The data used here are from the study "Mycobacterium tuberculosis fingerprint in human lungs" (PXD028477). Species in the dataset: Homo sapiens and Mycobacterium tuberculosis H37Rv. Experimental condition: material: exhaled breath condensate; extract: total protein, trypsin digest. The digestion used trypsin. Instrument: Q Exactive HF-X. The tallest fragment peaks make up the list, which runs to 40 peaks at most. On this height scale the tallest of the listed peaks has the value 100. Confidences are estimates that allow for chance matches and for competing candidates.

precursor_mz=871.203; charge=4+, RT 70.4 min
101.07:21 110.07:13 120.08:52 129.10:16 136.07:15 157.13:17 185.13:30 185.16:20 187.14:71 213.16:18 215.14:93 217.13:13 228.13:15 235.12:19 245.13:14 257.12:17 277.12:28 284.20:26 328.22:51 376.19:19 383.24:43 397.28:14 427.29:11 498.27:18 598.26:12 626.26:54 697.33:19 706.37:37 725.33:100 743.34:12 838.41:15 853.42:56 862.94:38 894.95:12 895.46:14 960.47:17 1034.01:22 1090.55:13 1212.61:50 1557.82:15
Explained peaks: -
Rank 1: unassigned